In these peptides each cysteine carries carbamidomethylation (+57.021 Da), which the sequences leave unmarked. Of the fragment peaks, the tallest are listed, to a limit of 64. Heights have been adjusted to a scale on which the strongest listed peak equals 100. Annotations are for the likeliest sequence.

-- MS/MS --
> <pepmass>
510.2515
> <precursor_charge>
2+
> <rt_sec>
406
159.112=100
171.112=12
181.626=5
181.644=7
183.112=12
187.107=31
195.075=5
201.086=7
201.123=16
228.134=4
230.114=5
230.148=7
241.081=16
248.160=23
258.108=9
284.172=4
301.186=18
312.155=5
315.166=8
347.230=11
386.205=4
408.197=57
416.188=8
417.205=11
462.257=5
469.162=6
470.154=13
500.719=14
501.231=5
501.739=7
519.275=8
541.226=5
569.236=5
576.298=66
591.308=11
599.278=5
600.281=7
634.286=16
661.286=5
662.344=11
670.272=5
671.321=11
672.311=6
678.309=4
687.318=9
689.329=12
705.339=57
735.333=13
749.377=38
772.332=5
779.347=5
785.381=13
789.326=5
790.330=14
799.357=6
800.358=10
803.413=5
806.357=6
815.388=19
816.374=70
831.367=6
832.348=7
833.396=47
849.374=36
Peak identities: 159.112 = a2, 183.112 = int VT-H2O, 187.107 = b2, 201.123 = int VT, 228.134 = int VQ, 230.114 = int QE-CO, 230.148 = y2-H2O, 248.160 = y2, 258.108 = int QE, 315.166 = b3, 347.230 = y3, 408.197 = y8-H2O++, 417.205 = y8++, 462.257 = y4, 501.231 = b5, 501.739 = precursor-NH3++, 519.275 = y5, 541.226 = b6-NH3, 576.298 = y6, 687.318 = y7-H2O, 705.339 = y7, 815.388 = y8-H2O, 816.374 = y8-NH3, 833.396 = y8
Candidates, best first:
  SVQEGGDVTK: confident, 99%
Precursor mass error: -4.6 ppm; Intensity explained: 60%; Bonds covered: 7 of 9

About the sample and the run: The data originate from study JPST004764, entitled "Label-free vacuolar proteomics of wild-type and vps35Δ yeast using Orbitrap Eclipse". Species: Saccharomyces cerevisiae. The study asks which proteins, especially retromer cargoes, accumulate in the vacuole when the retromer subunit Vps35 is missing. Vacuoles were isolated from wild-type and vps35 deletion budding yeast grown to stationary phase and compared by label-free proteomics. The proteins had been digested by trypsin. Data were collected with HCD fragmentation on Orbitrap Eclipse.